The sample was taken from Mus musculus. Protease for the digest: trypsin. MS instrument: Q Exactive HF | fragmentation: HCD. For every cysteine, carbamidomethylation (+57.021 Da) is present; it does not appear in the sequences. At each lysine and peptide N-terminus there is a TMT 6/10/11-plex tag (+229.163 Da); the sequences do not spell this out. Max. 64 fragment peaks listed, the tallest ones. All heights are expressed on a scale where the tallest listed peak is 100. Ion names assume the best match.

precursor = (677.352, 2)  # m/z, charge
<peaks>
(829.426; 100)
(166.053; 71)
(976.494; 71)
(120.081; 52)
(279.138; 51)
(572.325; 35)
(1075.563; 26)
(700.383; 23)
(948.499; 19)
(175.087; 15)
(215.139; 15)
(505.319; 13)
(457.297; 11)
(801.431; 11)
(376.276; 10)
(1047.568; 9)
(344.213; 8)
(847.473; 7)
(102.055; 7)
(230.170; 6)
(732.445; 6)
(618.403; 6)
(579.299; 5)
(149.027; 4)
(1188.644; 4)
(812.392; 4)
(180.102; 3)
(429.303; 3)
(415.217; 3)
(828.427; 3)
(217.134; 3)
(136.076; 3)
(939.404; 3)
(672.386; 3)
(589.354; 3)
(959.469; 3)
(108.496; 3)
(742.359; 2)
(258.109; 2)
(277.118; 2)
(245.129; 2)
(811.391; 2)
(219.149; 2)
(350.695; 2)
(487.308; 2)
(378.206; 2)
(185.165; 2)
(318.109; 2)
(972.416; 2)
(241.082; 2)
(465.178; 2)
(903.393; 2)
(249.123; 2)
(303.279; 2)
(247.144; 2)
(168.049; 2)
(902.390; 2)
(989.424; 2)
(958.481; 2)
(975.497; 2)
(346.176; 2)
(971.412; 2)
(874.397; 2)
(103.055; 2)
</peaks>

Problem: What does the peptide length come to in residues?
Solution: A total of 9 residues.

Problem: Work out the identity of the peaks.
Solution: 166.053 y1 +M(+15.99), 279.138 y2 +L, 378.206 y3 +V, 344.213 b1 +N, 457.297 b2 +I, 572.325 b3 +D, 700.383 b4 +Q, 829.426 b5 +E, 976.494 b6 +F, 1075.563 b7 +V, 1188.644 b8 +L, 215.139 y2-CH4SO, 812.392 b5-NH3, 958.481 b6-H2O, 959.469 b6-NH3, 429.303 a2, 672.386 a4, 801.431 a5, 948.499 a6, 1047.568 a7, 219.149 FV-CO internal, 247.144 FV internal, 249.123 EF-CO internal, 258.109 QE internal, 277.118 EF internal, 102.055 imm E, 120.081 imm F, 230.170 cleaved tag

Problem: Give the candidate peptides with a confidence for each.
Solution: NIDQEFVLM(+15.99)
Conf.: firm, 99%
Other contenders: none in contention

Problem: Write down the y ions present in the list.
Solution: y1, y2 and y3.

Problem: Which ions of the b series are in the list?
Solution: b1, b2, b3, b4, b5, b6, b7 and b8.

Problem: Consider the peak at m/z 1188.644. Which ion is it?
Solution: The annotation at m/z 1188.644 is b8, which stands for the first 8 residues (NIDQEFVL), charge 1+.